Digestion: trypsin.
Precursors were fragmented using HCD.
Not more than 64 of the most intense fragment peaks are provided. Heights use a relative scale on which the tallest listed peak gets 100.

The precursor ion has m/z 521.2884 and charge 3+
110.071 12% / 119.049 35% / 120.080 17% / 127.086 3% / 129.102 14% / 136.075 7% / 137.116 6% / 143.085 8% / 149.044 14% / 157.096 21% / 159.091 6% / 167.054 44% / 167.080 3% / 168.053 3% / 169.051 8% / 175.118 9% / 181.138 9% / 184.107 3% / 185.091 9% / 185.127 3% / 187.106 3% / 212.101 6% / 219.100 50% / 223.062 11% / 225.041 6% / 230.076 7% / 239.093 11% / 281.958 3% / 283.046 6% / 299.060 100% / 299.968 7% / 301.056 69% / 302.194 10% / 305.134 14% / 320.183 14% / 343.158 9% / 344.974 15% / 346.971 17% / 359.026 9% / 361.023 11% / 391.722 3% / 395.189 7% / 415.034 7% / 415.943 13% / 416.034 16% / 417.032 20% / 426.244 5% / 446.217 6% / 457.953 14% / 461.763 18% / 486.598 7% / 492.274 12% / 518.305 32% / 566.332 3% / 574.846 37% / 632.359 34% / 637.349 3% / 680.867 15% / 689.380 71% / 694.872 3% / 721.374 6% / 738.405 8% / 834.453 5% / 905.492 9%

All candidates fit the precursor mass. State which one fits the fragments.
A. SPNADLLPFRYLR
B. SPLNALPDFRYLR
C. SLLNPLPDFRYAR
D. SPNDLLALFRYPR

D (SPNDLLALFRYPR).

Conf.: high
Assignments: 120.080 Imm-F, 136.075 Imm-Y, 157.096 a(2)+, 167.080 b(2)-H2O+, 175.118 y(1)+, 185.091 b(2)+, 343.158 int(NDL), 426.244 y(6)++, 461.763 y(7)++, 492.274 y(12)+++, 518.305 y(8)++, 566.332 y(9)-NH3++, 574.846 y(9)++, 632.359 y(10)++, 680.867 y(11)-NH3++, 689.380 y(11)++, 721.374 y(5)-NH3+, 738.405 y(5)+, 834.453 y(6)-NH3+, 905.492 y(7)-NH3+